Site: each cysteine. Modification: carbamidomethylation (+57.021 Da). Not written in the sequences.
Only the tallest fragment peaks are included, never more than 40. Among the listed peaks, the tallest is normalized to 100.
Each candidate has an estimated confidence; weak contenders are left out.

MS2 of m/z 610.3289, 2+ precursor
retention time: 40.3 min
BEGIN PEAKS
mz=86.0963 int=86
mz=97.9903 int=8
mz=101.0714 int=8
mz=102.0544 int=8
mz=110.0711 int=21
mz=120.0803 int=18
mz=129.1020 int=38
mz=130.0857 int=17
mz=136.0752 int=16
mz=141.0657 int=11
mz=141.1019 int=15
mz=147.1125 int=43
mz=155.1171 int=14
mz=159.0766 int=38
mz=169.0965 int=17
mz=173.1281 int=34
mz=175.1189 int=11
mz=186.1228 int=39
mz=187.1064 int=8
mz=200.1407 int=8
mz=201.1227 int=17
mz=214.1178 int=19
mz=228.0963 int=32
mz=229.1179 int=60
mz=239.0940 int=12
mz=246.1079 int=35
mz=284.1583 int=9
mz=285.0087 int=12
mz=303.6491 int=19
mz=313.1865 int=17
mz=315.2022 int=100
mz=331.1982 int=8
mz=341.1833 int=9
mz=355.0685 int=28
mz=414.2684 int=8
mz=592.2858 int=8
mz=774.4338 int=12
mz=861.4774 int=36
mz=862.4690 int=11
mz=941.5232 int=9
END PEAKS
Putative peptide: TGSISSSVSVPAK
Confidence: 99%
PTMs: none
Molecular formula: C51H90N14O20
Error: -1.9 ppm
Intensity explained: 55%
Backbone bonds with an ion: 6 of 12
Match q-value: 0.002
Order taken from the database: T1-G2, I4-S5, S6-S9, P11-A12
Fragment annotation: {"86.0963": "immonium L/I", "129.1020": "y(1)-H2O", "130.0857": "y(1)-NH3", "141.0657": "b(2)-H2O", "141.1019": "internal PA-CO", "147.1125": "y(1)", "159.0766": "b(2)", "169.0965": "internal PA", "187.1064": "internal SV", "200.1407": "y(2)-H2O", "201.1227": "y(2)-NH3", "228.0963": "b(3)-H2O", "246.1079": "b(3)", "284.1583": "internal SVP", "315.2022": "y(3)", "341.1833": "b(4)-H2O", "414.2684": "y(4)", "774.4338": "y(8)"}

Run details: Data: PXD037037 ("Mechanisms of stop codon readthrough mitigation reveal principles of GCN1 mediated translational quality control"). Organisms in this study: Caenorhabditis elegans and Homo sapiens. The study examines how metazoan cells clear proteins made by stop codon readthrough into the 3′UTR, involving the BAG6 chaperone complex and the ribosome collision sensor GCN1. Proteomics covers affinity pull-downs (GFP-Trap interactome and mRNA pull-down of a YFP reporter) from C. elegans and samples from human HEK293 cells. Digestion enzyme: trypsin. Acquired on Q Exactive HF with HCD.